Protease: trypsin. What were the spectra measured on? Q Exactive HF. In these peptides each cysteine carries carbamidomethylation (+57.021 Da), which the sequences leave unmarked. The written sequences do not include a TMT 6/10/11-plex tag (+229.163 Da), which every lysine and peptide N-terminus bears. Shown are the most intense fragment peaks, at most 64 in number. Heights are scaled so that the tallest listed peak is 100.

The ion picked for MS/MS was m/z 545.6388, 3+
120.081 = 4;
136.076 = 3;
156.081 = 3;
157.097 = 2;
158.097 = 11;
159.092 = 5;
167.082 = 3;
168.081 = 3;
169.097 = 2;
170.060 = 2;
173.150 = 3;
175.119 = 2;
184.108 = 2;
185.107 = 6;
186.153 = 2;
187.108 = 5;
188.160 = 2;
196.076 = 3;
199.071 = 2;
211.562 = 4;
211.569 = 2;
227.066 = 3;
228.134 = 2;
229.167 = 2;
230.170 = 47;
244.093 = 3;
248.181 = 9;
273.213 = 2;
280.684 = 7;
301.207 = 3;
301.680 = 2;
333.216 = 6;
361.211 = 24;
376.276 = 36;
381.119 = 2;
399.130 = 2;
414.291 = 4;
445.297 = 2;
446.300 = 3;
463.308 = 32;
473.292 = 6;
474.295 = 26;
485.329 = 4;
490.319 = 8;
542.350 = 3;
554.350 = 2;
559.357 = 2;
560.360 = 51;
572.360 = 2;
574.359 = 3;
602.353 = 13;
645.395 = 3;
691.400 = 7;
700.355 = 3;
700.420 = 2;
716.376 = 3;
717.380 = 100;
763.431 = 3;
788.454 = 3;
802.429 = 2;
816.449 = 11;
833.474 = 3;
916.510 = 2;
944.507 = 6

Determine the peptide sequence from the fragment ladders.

Taking the precursor at m/z 545.6388 with its charge of 3+, we get a neutral mass of 1633.895 Da.

y ions in order from the C-terminus, measured from water plus a proton (19.018):
y1 376.276: +357.258 = K(+229.16)
y2 463.308: +87.032 = S
y3 560.360: +97.052 = P
y4 691.400: +131.040 = M
What is left from the last y ion to MH+: 943.50 = a stretch of undetermined residues

b-ion series, N-terminus onward, starting at 1.007 (a proton):
b1 361.211: +360.204 = M with the terminal +229.16
b2 474.295: +113.084 = L/I
b3 602.353: +128.058 = Q
b4 717.380: +115.027 = D
b5 816.449: +99.069 = V
b6 944.507: +128.058 = Q

The match is the peptide MLQDVQMPSK. Its calculated mass is 1633.894 Da. The masses do not tell L from I, so that choice is not read from the ladders.

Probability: 0.99
Peak labels:
ion	m/z
y1+	376.276
y2+	463.308
y3+	560.360
y3++	280.684
y4+	691.400
b1+	361.211
b2+	474.295
b3+	602.353
b4+	717.380
b5+	816.449
b6+	944.507
y2-H2O+	445.297
y3-H2O+	542.350
y5-NH3+	802.429
b4-NH3+	700.355
a1+	333.216
a2+	446.300
a3+	574.359
a5+	788.454
a6+	916.510
internal VQ	228.134
internal QD	244.093
tag ion	230.170